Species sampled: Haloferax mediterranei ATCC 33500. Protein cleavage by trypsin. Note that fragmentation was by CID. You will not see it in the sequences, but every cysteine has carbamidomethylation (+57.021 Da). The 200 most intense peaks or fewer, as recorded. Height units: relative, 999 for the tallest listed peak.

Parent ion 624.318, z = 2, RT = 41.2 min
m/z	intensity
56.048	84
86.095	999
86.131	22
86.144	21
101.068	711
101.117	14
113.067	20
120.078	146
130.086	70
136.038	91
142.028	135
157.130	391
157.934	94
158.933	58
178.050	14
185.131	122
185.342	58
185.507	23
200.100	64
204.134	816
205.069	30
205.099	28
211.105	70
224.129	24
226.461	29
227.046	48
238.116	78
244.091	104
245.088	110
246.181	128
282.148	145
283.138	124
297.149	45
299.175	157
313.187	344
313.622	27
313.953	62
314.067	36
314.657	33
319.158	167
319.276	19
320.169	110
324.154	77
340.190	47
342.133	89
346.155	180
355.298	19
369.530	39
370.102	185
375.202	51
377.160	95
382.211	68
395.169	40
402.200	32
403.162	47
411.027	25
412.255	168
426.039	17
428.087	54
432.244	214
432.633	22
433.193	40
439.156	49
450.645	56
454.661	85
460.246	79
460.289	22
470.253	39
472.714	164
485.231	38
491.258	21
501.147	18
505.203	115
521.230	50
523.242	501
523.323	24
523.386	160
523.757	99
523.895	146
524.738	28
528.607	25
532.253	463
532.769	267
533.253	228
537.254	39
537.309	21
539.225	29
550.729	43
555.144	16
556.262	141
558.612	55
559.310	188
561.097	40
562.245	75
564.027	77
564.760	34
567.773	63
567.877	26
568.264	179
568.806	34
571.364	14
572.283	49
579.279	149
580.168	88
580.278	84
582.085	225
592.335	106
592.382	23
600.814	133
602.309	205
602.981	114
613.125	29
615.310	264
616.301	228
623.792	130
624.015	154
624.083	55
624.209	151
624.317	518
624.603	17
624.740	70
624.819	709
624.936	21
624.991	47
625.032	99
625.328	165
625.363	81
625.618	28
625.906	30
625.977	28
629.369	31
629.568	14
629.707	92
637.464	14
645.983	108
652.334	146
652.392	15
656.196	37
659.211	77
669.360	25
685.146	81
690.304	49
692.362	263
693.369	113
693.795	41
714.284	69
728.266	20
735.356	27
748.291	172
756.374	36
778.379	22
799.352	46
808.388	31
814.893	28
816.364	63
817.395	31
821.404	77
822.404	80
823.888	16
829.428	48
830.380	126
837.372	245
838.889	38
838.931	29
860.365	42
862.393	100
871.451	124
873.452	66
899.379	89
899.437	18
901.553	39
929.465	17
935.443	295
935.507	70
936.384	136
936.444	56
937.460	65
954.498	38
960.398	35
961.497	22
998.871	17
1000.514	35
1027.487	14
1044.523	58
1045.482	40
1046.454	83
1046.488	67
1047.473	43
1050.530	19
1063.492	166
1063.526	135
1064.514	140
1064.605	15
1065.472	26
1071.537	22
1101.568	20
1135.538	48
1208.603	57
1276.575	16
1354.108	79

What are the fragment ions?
{"204.134": "y2", "319.158": "y3", "432.244": "y4", "579.279": "y5", "692.362": "y6", "821.404": "y7", "935.443": "y8", "1063.492": "y9", "532.253": "y9^2+", "567.773": "y10^2+", "185.131": "b2", "313.187": "b3", "556.262": "b5", "669.360": "b6", "929.465": "b8", "1044.523": "b9", "130.086": "y1-NH3", "562.245": "y5-NH3", "402.200": "y7-H2O^2+", "871.451": "y8-CH4SO", "1045.482": "y9-H2O", "1046.488": "y9-NH3", "523.242": "y9-H2O^2+", "652.334": "b6-NH3", "799.352": "b7-NH3", "1027.487": "b9-NH3", "157.130": "a2", "615.310": "prec-H2O^2+", "624.317": "prec^2+", "485.231": "internal QNEL", "86.095": "L/I immonium", "580.278": "y5 M+1", "624.819": "prec^2+ M+1", "693.369": "y6 M+1", "822.404": "y7 M+1"}

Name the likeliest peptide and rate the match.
{"LAQNELM[Oxidation]LDGK": 0.99}
Looks chimeric with: LAQVFQEEER, 2+, precursor 624.82. Ions: b4 412.255, y5 690.304, y6 837.372, y7 936.444, y9 1135.538